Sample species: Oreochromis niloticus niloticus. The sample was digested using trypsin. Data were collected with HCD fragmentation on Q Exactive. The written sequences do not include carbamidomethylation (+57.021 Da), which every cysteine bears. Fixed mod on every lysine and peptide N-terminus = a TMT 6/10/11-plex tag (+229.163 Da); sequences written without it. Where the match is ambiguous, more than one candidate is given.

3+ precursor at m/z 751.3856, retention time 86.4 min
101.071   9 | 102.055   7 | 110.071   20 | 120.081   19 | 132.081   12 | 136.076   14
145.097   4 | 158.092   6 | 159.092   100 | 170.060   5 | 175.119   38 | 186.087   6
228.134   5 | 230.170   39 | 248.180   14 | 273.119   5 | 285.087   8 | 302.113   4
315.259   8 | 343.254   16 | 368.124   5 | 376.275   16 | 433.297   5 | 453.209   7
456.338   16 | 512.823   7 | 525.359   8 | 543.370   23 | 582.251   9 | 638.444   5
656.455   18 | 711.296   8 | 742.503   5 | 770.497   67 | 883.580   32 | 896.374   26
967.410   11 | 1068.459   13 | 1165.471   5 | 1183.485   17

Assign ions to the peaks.
101.07: Q immonium | 102.06: E immonium | 136.08: Y immonium | 158.09: y1-NH3 | 159.09: W immonium | 175.12: y1 | 186.09: int(GQ) | 228.13: int(LN) | 230.17: whole tag | 273.12: y2-NH3 | 302.11: int(WD) | 315.26: a1 | 343.25: b1 | 453.21: y3 | 456.34: b2 | 525.36: b3-H2O | 543.37: b3 | 582.25: y4 | 638.44: b4-H2O | 656.46: b4 | 711.30: y5 | 742.50: a5 | 770.50: b5 | 883.58: b6 | 896.37: y7 | 967.41: y8 | 1068.46: y9 | 1165.47: y10-H2O | 1183.49: y10

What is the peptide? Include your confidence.
IISLNLWDTAGQEEYDR (almost certain)

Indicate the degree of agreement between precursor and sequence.
A theoretical m/z of 751.3847 puts the error at +1.2 ppm.

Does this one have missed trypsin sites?
None present.

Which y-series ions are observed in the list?
y1, y3, y4, y5, y7, y8, y9 and y10.